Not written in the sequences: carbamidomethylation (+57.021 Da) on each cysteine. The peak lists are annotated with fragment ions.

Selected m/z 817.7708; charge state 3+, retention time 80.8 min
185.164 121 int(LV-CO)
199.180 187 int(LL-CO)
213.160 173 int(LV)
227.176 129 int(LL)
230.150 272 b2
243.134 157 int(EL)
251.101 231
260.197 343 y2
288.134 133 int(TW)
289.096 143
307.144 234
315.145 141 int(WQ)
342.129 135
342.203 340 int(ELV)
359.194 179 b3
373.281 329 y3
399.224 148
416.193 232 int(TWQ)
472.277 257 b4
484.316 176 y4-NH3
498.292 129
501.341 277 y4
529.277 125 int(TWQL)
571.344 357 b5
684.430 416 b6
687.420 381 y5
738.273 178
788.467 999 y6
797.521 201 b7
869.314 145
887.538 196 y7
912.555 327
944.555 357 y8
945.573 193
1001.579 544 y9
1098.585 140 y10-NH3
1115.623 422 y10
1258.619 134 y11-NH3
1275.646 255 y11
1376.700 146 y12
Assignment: TKELVLLDYTCNGGVTWQLLK (high)
PTMs: only the fixed ones
Calculated mass: 2450.2879 Da
Error: +1.1 ppm
Cleavages seen: 17 of 20
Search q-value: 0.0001
From protein: Reelin (DPMN_004902, A0A9D4RW06)
Protein positions: 905-925
Species: Dreissena polymorpha
Precursor neutral mass: 2450.291 Da

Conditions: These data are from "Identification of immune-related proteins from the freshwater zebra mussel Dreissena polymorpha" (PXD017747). Sample origin: Dreissena polymorpha. Enzymatic digestion was performed using trypsin. Acquisition was done on Q Exactive HF.